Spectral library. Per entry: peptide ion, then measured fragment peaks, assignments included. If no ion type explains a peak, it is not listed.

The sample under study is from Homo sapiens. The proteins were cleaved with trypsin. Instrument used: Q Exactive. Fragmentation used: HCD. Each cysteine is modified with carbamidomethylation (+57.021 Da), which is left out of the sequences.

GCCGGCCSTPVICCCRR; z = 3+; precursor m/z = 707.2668
175.120 85 y1
190.064 114 a2
218.059 350 b2
275.081 119 internal CGG
321.068 44 internal CC
378.089 60 b3
435.110 41 b4
462.701 50 y6++
560.761 188 y8++
611.288 58 y9++
634.916 66 y15+++
654.801 226 y10++
734.816 317 y11++
794.280 69 y5-NH3
814.835 208 y12++
843.342 367 y13++
863.347 42 y14-NH3++
871.854 999 y14++
907.367 107 y6-NH3
943.357 88 y15-NH3++
951.869 859 y15++
1103.496 121 y8-NH3
P(correct): 99%

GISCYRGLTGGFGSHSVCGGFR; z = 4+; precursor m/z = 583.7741
171.113 249 b2
175.119 106 y1
225.098 77 internal SH
248.069 69 internal SC
436.229 138 y4
451.208 99 y8-H2O++
460.213 284 y8++
532.240 153 y10++
596.260 399 y5
605.776 75 y11++
634.285 101 y12++
638.970 80 y18+++
662.795 226 y13++
692.314 128 y19+++
695.328 356 y6
713.319 123 y14++
721.325 999 y20+++
737.341 92 b6
782.360 884 y7
794.366 76 b7
919.418 190 y8
1006.455 65 y9
1063.475 125 y10
P(correct): 99%